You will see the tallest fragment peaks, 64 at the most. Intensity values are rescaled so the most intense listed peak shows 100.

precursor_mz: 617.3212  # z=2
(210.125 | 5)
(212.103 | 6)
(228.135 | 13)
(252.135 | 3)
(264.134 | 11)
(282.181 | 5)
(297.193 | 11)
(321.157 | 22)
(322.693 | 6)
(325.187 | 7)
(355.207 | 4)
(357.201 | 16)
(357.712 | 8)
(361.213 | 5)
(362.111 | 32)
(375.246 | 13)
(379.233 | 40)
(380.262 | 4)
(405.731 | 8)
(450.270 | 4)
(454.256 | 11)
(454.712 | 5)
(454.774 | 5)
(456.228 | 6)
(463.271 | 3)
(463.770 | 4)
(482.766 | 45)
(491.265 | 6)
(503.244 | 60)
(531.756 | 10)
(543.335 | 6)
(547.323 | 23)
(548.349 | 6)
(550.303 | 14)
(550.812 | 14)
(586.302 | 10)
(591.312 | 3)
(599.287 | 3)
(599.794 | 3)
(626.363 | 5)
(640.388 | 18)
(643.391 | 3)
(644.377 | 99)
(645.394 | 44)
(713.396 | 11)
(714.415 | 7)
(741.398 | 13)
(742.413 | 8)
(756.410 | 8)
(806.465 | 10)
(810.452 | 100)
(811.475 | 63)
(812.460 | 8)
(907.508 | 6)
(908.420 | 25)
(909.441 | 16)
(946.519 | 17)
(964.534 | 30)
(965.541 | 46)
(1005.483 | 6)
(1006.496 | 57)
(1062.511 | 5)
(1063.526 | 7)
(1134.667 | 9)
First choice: no confident match
Neutral mass: 1232.628 Da

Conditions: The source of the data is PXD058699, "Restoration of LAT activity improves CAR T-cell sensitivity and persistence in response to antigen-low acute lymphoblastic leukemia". Sample organism: Homo sapiens. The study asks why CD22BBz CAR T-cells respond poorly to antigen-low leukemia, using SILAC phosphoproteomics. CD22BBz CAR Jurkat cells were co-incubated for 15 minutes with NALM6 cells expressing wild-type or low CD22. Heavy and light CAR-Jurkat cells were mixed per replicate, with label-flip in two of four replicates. Protease used: trypsin. The data come from Q Exactive HF-X. Fragment peaks have been charge-reduced to 1+ wherever their charge could be determined.